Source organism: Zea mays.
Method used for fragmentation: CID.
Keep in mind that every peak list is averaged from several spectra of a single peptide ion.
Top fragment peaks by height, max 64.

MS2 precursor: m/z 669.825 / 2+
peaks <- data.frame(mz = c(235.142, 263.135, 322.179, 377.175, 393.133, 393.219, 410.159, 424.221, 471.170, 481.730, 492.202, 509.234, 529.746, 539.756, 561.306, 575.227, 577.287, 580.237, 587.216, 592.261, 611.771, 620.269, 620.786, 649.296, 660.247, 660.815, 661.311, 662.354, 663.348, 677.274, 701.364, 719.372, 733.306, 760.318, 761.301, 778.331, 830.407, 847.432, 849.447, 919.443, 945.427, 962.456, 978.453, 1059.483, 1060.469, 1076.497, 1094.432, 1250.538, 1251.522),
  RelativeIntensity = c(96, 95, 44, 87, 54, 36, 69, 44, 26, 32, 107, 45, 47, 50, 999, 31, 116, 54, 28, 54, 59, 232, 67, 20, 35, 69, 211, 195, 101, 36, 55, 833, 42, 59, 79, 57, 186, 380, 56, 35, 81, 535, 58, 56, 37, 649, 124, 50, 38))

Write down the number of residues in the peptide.
The peptide is 12 residues long.

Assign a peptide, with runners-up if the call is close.
1. VYNDQGTPAAFR (99%)

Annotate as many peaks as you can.
561.306 [y5] | 719.372 [y7] | 1076.497 [y10] | 962.456 [y9] | 847.432 [y8] | 620.269 [b5] | 661.311 [prec-NH3++] | 662.354 [y6] | 830.407 [y8-NH3] | 492.202 [b4] | 663.348 [y6 13C] | 235.142 [a2] | 263.135 [b2] | 377.175 [b3] | 945.427 [y9-NH3] | 761.301 [b7-NH3] | 660.815 [prec-H2O++] | 760.318 [b7-H2O] | 611.771 [y11-NH3++] | 778.331 [b7] | 1059.483 [y10-NH3] | 701.364 [y7-H2O] | 393.133 [int YND] | 592.261 [a5] | 529.746 [y10-H2O++] | 424.221 [y8++] | 322.179 [y2] | 1060.469 [y10-NH3 13C] | 677.274 [b6] | 393.219 [y3] | 660.247 [b6-NH3] | 481.730 [y9++]

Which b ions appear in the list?
b2, b3, b4, b5, b6 and b7.

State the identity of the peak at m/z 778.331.
The m/z 778.331 peak is b7, meaning the first 7 residues (VYNDQGT), charge 1+.

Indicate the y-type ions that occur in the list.
y2, y3, y5, y6, y7, y8, y9 and y10.